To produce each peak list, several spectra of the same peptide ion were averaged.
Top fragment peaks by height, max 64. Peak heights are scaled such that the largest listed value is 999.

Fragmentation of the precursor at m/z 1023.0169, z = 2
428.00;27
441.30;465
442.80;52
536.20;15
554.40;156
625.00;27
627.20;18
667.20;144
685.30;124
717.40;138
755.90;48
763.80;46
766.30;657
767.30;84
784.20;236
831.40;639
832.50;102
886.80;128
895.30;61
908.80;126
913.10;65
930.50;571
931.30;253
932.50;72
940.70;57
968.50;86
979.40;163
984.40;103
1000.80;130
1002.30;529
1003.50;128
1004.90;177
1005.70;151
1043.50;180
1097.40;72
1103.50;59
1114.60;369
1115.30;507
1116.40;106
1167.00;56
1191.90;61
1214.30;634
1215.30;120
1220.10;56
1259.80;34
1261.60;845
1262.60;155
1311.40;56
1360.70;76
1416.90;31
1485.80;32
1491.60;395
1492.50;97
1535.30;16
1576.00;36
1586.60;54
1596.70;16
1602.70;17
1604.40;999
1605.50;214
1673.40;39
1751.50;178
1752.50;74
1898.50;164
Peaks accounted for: {"441.30": "y3 +FFK", "554.40": "y4 +I", "717.40": "y5 +Y", "831.40": "y6 +N", "930.50": "y7 +V", "1043.50": "y8 +L", "1114.60": "y9 +A", "1261.60": "y10 +F", "1360.70": "y11 +V", "685.30": "b6", "784.20": "b7 +V", "1002.30": "b9 +FA", "1115.30": "b10 +L", "1214.30": "b11 +V", "1491.60": "b13 +NY", "1604.40": "b14 +I", "536.20": "y4-H2O", "667.20": "b6-H2O", "766.30": "b7-H2O", "984.40": "b9-H2O", "1311.40": "b12-NH3", "1586.60": "b14-H2O", "832.50": "y6 isotope", "1116.40": "b10 isotope", "1215.30": "b11 isotope", "1262.60": "y10 isotope", "1492.50": "b13 isotope", "1605.50": "b14 isotope"}
Potential peptides:
  Q[-17.0265]LDEDTVFALVNYIFFK (confidence 0.99)
Modifications: cyclisation to pyroglutamate on Q1; Theoretical neutral mass: 2044.0193 Da; Intensity explained: 75%; Bonds covered: 9 of 16

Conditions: The origin of the sample is Rattus norvegicus. MS/MS fragmentation: CID. Fragment tolerance: 0.5 m/z.